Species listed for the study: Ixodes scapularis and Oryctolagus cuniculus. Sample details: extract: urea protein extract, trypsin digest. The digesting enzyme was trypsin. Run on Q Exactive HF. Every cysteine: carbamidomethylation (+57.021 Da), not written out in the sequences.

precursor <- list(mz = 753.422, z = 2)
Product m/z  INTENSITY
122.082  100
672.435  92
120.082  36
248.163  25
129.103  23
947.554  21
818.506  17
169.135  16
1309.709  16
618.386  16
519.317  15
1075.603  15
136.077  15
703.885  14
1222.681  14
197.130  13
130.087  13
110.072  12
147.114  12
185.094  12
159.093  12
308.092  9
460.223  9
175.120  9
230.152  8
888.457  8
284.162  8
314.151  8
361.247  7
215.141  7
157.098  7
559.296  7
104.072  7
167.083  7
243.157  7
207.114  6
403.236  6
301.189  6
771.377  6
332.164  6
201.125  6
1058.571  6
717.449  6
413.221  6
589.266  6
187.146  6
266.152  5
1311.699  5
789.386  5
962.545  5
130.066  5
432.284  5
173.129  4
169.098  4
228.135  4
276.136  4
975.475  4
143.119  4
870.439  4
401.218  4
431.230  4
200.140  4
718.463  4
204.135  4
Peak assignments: 120.082 [F immonium], 129.103 [y1-H2O], 130.087 [y1-NH3], 147.114 [y1], 157.098 [int PS-CO], 167.083 [int PS-H2O], 169.135 [a2], 173.129 [int TV-CO], 185.094 [int PS], 187.146 [int IT-CO], 197.130 [b2], 201.125 [int TV], 215.141 [int IT], 230.152 [y2-H2O], 248.163 [y2], 266.152 [b3-H2O], 276.136 [int FQ], 284.162 [b3], 314.151 [int PSF-H2O], 332.164 [int PSF], 361.247 [y3], 403.236 [a4], 413.221 [b4-H2O], 431.230 [b4], 432.284 [y4], 460.223 [int PSFQ], 519.317 [y5], 559.296 [b5], 589.266 [int PSFQE], 618.386 [y6], 703.885 [y13++], 717.449 [y7], 771.377 [b7-H2O], 789.386 [b7], 818.506 [y8], 870.439 [b8-H2O], 888.457 [b8], 947.554 [y9], 1058.571 [y10-NH3], 1075.603 [y10], 1222.681 [y11], 1309.709 [y12]
Putative peptide: VPSFQETVVSAITK (prob. 0.99)
Explained intensity: 58%
Cleavages seen: 13 of 13
Protein: Actin, putative (8023502, B7P258)
Species: Ixodes scapularis
Neutral mass: 1504.829 Da